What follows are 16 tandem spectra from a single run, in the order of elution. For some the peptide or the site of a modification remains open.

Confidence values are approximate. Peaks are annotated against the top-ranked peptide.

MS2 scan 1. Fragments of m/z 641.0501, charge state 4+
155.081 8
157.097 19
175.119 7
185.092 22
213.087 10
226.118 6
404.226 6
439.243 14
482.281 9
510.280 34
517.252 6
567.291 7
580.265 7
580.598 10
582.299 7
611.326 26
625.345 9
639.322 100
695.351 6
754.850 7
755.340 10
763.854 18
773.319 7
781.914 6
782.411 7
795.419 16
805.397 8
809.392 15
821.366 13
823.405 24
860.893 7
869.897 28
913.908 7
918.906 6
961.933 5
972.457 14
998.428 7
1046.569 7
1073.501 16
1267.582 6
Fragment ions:
y1: 175.12
y3: 404.23
y4: 567.29
y5: 695.35
y6: 809.39
y7: 972.46
y8: 1073.50
y10: 1267.58
y13(2+): 763.85
y14(2+): 821.37
y15(2+): 869.90
y15(3+): 580.27
y17(2+): 961.93
b4: 439.24
b5: 510.28
b6: 639.32
b8: 823.41
y13-H2O(2+): 754.85
y13-NH3(2+): 755.34
y15-H2O(2+): 860.89
b8-H2O: 805.40
a5: 482.28
a6: 611.33
internal-PG: 155.08
internal-PS-CO: 157.10
internal-PS: 185.09
internal-PD: 213.09
internal-PGA: 226.12
y15(3+) isotope: 580.60
Putative IDs:
1. (+57.02)-RPGAAEPSPDGTTGHTYNQYTQR	0.65
2. another sequence or form	0.35

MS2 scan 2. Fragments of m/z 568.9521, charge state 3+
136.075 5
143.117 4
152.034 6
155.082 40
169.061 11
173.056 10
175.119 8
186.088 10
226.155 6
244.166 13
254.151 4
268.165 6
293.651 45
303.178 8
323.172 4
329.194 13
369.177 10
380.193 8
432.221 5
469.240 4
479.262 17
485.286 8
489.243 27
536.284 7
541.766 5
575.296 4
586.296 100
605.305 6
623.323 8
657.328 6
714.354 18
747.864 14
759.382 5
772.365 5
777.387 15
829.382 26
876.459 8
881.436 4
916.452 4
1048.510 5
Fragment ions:
y1: 175.12
y3: 303.18
y4: 432.22
y5: 489.24
y6: 586.30
y6(2+): 293.65
y7: 657.33
y8: 714.35
y9: 829.38
y12(2+): 541.77
b2: 155.08
b5: 380.19
b6: 479.26
b7: 536.28
b10: 777.39
b11: 876.46
b13: 1048.51
b8-H2O: 605.31
b10-H2O: 759.38
internal-N(+0.98)G: 173.06
internal-PGV: 254.15
internal-PPGA: 323.17
internal-PGVN(+0.98): 369.18
internal-PGAVGS: 469.24
Putative IDs:
1. GPPGAVGSPGVN(+0.98)GAPGEAGR	0.98
Calculated mass: 1703.8227 Da
Organism: Mus musculus

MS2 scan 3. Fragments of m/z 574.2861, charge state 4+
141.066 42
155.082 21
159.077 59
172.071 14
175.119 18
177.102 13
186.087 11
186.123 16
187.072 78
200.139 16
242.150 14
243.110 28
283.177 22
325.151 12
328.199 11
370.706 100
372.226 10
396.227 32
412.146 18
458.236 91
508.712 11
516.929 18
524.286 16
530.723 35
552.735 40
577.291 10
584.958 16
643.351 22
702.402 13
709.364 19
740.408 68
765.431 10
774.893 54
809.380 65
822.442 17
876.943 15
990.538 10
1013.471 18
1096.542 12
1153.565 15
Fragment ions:
y1: 175.12
y4: 458.24
y6: 643.35
y7: 740.41
y7(2+): 370.71
y11: 1096.54
y12: 1153.57
y12(2+): 577.29
y16(2+): 774.89
y16(3+): 516.93
y18(2+): 876.94
y18(3+): 584.96
b2: 187.07
b11: 1013.47
y15-H2O(2+): 709.36
b5-NH3: 412.15
a2: 159.08
internal-GP: 155.08
internal-GN: 172.07
internal-KG: 186.12
internal-AGN: 243.11
internal-GPK: 283.18
internal-P(+15.99)GPK: 396.23
internal-PKGPSG: 524.29
Putative IDs:
1. GEAGNIGFP(+15.99)GPKGPSGDPGKPGER	0.35
2. another sequence or form	0.65

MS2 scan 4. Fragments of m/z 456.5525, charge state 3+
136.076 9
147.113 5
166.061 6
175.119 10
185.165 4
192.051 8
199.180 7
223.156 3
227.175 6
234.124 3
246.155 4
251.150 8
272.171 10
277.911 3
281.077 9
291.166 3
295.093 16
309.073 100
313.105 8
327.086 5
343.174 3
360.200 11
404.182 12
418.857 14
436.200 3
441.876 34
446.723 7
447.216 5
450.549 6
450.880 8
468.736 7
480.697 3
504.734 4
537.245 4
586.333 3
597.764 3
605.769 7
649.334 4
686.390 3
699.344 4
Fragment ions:
y1: 175.12
y2: 246.16
y3: 360.20
y10(3+): 418.86
b2: 251.15
b8(2+): 504.73
y3-NH3: 343.17
a2: 223.16
precursor-H2O(3+): 450.55
precursor-NH3(3+): 450.88
Y immonium: 136.08
Putative IDs:
1. IHLYTLNDNAR, carrying a calcium ion in place of two protons (+37.947 Da) at an undetermined site	0.40
2. another sequence or form	0.60

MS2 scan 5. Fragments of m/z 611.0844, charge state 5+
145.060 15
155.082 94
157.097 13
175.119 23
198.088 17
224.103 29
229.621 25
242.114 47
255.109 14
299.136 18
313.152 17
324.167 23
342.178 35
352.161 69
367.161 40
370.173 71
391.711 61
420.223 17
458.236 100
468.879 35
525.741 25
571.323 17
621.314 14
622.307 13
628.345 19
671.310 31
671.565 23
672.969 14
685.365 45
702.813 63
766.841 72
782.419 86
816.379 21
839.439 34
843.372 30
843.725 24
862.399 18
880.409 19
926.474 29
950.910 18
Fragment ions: nothing assigned
Putative IDs: not identified

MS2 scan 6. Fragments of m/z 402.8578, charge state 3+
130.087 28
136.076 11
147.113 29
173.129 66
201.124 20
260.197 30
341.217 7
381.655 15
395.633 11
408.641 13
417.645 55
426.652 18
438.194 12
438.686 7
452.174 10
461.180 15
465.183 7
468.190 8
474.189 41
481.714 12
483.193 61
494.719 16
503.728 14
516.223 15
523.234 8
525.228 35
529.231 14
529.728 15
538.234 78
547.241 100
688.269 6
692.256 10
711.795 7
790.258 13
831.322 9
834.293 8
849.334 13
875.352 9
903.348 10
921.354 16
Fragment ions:
y1: 147.11
y2: 260.20
y8(2+): 503.73
y9(2+): 547.24
b2: 201.12
y1-NH3: 130.09
y7-H2O: 875.35
y8-H2O(2+): 494.72
y9-H2O(2+): 538.23
a2: 173.13
Y immonium: 136.08
Putative IDs:
1. LSISETYDLK and a calcium ion in place of two protons (+37.947 Da), position not fixed by the fragments	0.40
2. another sequence or form	0.60

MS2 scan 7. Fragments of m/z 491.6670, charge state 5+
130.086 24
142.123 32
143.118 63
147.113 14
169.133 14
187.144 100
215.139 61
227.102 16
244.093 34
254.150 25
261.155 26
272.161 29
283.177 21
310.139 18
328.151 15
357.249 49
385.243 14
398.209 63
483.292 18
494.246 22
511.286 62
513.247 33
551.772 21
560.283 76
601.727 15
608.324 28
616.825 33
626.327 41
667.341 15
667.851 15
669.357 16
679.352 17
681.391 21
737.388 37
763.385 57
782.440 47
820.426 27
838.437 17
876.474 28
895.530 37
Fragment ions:
y1: 147.11
y2: 261.16
y3: 398.21
y4: 513.25
y5: 626.33
y6: 763.39
y7: 876.47
y9(2+): 560.28
y10(2+): 616.83
y11(2+): 667.34
b2: 215.14
b3: 272.16
b4: 385.24
b7: 782.44
b8: 895.53
y1-NH3: 130.09
y5-H2O: 608.32
y8-H2O(2+): 494.25
y9-NH3(2+): 551.77
b3-H2O: 254.15
a2: 187.14
a4: 357.25
internal-PE: 227.10
internal-NE: 244.09
internal-PK(+57.02): 283.18
internal-PET-H2O: 310.14
internal-PET: 328.15
internal-IPK(+57.02)D: 511.29
internal-PK(+57.02)DLPE: 737.39
Putative IDs:
1. LTGIPK(+57.02)DLPETLNELHLDHNK	0.65
2. LTGIPKD(+57.02)LPETLNELHLDHNK	0.10
3. another sequence or form	0.25
The peaks do not settle the modification site.

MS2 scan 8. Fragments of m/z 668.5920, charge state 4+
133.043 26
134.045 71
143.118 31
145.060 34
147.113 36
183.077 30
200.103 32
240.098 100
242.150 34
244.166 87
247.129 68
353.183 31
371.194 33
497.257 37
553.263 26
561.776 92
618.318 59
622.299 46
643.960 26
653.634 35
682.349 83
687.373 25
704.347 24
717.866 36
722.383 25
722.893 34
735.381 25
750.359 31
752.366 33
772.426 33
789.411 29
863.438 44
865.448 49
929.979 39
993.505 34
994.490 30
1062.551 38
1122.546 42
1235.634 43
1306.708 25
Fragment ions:
y1: 134.05
y2: 247.13
b6: 752.37
b7: 865.45
b8: 993.51
b8(2+): 497.26
b9: 1122.55
b9(2+): 561.78
b10: 1235.63
b10(2+): 618.32
b11(2+): 682.35
b12(2+): 717.87
b9-NH3(2+): 553.26
internal-QA: 200.10
internal-IQ: 242.15
internal-EIQ-H2O: 353.18
internal-EIQ: 371.19
Putative IDs:
1. KLHDEEIQELQAQIQEQHVQID	0.90
Calculated mass: 2670.3249 Da
Organism: Mus musculus
Termini: one end was not made by the enzyme

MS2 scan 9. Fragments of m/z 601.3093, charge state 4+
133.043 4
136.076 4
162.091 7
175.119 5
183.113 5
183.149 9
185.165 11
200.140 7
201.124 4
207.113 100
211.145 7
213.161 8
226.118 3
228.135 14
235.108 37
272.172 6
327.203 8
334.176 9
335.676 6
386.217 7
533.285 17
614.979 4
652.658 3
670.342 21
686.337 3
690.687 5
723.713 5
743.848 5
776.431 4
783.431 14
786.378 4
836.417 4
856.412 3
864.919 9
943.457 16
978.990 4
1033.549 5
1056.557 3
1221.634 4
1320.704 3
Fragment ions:
y1: 175.12
y2: 272.17
y3: 386.22
y4: 533.29
y5: 670.34
y5(2+): 335.68
y6: 783.43
y7: 943.46
y8: 1056.56
y11(2+): 686.34
y12(2+): 743.85
y13(2+): 836.42
y14(2+): 864.92
y16(3+): 652.66
b2: 235.11
b3: 334.18
y14-NH3(2+): 856.41
a2: 207.11
internal-VL-CO: 185.17
internal-LN-CO: 200.14
internal-VL: 213.16
internal-LN: 228.14
internal-VLN: 327.20
C(cam) immonium: 133.04
Putative IDs:
1. SFVLNLGK(+57.02)DSNNLC(+57.02)LHFNPR	0.85
2. another sequence or form	0.15
Calculated mass: 2401.1961 Da
Organism: Mus musculus

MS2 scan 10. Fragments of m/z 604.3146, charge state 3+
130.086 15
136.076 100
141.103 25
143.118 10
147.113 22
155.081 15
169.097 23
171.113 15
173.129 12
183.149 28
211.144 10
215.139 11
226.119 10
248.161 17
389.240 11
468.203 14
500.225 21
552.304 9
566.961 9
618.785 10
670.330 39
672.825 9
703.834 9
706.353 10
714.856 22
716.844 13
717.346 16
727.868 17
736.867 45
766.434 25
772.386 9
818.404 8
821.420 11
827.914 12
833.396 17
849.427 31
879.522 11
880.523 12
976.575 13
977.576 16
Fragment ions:
y1: 147.11
y2: 248.16
y14(2+): 736.87
y15(2+): 772.39
y17(2+): 849.43
b2: 171.11
y1-NH3: 130.09
y14-H2O(2+): 727.87
a2: 143.12
internal-GPA: 226.12
Putative IDs:
1. IGPAPAFAGDTISLTITK plus a calcium ion in place of two protons (+37.947 Da), site not determined	0.40
2. another sequence or form	0.60

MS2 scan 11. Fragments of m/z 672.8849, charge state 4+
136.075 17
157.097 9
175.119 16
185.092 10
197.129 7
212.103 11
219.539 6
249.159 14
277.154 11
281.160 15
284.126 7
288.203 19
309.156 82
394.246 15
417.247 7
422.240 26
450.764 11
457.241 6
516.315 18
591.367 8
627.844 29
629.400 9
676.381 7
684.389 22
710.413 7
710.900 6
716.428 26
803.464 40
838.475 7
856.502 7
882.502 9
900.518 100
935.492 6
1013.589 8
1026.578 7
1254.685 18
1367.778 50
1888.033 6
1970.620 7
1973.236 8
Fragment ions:
y1: 175.12
y2: 288.20
y3: 417.25
y4: 516.32
y5: 629.40
y6: 716.43
y7: 803.46
y8: 900.52
y8(2+): 450.76
y9: 1013.59
y18(3+): 676.38
b2: 277.15
b7(2+): 457.24
b8: 1026.58
b10: 1254.69
b10(2+): 627.84
b11: 1367.78
b11(2+): 684.39
b14(2+): 838.48
y8-H2O: 882.50
a2: 249.16
internal-PS-CO: 157.10
internal-PS: 185.09
internal-PN: 212.10
internal-PPN: 309.16
internal-IPPN: 422.24
Y immonium: 136.08
Putative IDs:
1. LYISK(+57.02)NHLVEIPPNLPSSLVELR	0.40
2. LYISKNH(+57.02)LVEIPPNLPSSLVELR	0.25
3. (+57.02)-LYISKNHLVEIPPNLPSSLVELR	0.05
4. another sequence or form	0.30
The peaks do not settle the modification site.

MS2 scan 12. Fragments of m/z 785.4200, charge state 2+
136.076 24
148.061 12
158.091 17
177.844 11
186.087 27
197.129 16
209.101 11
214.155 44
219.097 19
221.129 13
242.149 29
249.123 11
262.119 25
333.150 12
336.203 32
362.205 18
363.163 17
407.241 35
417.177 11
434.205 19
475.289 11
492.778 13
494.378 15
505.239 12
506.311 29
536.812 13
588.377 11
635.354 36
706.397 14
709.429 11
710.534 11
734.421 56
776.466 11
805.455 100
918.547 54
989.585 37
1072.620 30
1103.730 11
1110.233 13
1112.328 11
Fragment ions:
y1: 148.06
y2: 219.10
b3: 336.20
b4: 407.24
b5: 506.31
b6: 635.35
b7: 734.42
b8: 805.46
b9: 918.55
b10: 989.59
b11-H2O: 1072.62
b11-H2O(2+): 536.81
internal-NA-CO: 158.09
internal-NA: 186.09
internal-TF-CO: 221.13
internal-TF: 249.12
internal-FN: 262.12
internal-ATFN: 434.21
Putative IDs:
1. VVHAVEVALATFNAE	0.99
Calculated mass: 1568.8199 Da
Organism: Bos taurus
Termini: one end was not made by the enzyme

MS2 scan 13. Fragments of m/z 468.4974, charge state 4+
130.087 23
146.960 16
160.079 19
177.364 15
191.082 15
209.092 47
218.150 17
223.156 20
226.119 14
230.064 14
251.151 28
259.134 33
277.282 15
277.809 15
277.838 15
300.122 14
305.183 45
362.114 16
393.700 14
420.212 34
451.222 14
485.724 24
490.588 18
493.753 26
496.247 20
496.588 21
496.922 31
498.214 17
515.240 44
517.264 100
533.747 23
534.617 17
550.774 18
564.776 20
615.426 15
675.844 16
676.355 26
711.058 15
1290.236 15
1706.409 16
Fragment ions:
y2: 218.15
y3: 305.18
y4: 420.21
y5: 517.26
y5(2+): 259.13
y12(2+): 675.84
y13(3+): 496.59
b9(2+): 515.24
b10(2+): 564.78
y1-NH3: 130.09
internal-PDS: 300.12
y13(3+) isotope: 496.92
Putative IDs:
1. NGVIHLIDEVLIPDSAK and a calcium ion in place of two protons (+37.947 Da), position not fixed by the fragments	0.90
Organism: Mus musculus

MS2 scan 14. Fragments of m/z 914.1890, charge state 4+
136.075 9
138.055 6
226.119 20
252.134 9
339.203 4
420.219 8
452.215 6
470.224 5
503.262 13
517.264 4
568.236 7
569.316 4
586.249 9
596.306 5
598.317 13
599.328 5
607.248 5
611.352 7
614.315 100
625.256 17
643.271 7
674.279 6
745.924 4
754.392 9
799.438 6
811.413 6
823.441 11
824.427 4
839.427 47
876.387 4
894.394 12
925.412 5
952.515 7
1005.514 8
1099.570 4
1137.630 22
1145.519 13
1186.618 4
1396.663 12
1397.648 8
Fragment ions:
y4: 517.26
y5: 614.32
y7: 839.43
y7(2+): 420.22
y8: 952.52
y9: 1099.57
y10: 1186.62
b7: 586.25
b8: 643.27
b11: 894.39
b14: 1145.52
b17: 1396.66
y5-H2O: 596.31
b7-H2O: 568.24
b8-H2O: 625.26
b11-H2O: 876.39
internal-PQ: 226.12
internal-GPP: 252.13
internal-LPQ: 339.20
internal-PPGPPG: 503.26
Y immonium: 136.08
Putative IDs:
1. TGDSGPAGPPGPPGPPGPPGPPSGGYDFSFLPQPP(+15.99)QEK	0.35
2. another sequence or form	0.65

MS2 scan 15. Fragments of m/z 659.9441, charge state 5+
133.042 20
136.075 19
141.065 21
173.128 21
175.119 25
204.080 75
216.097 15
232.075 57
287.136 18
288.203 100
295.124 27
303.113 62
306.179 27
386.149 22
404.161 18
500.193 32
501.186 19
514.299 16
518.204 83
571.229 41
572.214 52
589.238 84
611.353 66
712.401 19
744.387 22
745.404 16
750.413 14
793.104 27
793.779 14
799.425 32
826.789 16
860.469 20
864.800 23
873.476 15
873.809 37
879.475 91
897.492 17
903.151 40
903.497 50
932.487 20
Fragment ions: nothing assigned
Putative IDs: unknown

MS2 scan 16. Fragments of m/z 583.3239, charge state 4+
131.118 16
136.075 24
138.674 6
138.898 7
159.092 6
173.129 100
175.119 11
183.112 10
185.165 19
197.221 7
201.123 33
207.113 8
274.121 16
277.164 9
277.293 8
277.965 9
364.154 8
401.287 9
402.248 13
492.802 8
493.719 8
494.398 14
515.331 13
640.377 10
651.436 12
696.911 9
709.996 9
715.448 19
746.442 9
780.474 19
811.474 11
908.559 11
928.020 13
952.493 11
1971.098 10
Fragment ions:
y1: 175.12
y3: 401.29
y5: 651.44
y6: 780.47
y7: 908.56
y10(2+): 640.38
y11(2+): 696.91
y12(2+): 746.44
y15(2+): 928.02
b2: 201.12
b2-H2O: 183.11
a2: 173.13
internal-LC(+57.02): 274.12
Putative IDs:
1. TVLC(+57.02)SFEVLEELKEHLLLR as its M+2 isotope	0.99
Calculated mass: 2327.2559 Da
Organism: Mus musculus

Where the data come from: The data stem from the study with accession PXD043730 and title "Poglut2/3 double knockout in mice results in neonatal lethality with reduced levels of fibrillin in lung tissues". Biological source: Mus musculus. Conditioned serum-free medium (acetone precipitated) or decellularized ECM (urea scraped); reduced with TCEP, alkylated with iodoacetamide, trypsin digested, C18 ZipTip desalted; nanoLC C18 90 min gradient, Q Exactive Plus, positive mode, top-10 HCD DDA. The proteins underwent trypsin digestion. Method used for fragmentation: HCD.